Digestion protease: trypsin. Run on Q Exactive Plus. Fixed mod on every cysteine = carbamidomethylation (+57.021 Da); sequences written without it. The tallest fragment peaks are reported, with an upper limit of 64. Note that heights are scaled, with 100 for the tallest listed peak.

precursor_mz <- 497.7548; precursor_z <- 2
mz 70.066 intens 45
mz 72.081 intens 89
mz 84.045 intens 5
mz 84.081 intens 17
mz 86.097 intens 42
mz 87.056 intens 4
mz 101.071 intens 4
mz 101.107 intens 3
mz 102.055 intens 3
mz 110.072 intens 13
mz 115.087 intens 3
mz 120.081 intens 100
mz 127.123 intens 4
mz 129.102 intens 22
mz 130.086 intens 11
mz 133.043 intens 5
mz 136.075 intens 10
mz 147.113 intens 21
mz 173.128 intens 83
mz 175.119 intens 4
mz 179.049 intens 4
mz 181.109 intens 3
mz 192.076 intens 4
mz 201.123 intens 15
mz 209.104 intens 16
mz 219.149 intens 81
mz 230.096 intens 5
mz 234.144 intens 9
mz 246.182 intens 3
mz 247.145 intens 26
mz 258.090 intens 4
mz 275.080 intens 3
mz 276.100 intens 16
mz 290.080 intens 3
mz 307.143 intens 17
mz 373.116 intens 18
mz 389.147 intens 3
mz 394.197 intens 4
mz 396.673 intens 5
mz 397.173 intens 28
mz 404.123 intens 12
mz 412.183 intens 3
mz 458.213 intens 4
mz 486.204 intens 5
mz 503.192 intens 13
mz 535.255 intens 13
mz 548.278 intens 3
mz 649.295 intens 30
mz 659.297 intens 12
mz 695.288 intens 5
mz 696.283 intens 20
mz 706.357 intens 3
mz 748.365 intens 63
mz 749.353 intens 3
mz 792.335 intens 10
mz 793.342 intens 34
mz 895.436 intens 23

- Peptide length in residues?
  Residue count: 8.

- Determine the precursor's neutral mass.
  It is 993.495 Da, since (m/z − 1.00728) × 2 gives that value.

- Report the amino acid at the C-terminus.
  Lysine (K)

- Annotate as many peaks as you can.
  - y1 +K, 147.113
- y2 +V, 246.182
- y4 +CE, 535.255
- y5 +N, 649.295
- y6 +V, 748.365
- y7 +F, 895.436
- b2 +VF, 247.145
- y1-H2O, 129.102
- y1-NH3, 130.086
- a2, 219.149
- NC internal, 275.080
- CE internal, 290.080
- CEV internal, 389.147
- NCE internal, 404.123
- VNCE internal, 503.192
- imm V, 72.081
- imm E-H2O, 84.045
- imm K-NH3, 84.081
- imm N, 87.056
- imm K, 101.107
- imm E, 102.055
- imm F, 120.081
- imm C(cam), 133.043

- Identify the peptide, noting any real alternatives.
  VFVNCEVK 99%

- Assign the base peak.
  m/z: 120.081 | Ion: imm F | Description: the immonium ion of phenylalanine

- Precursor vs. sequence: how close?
  The error is -0.3 ppm, given a calculated m/z of 497.7550.

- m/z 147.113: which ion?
  The identity of the m/z 147.113 peak is y1: the last residue (K), charge 1+.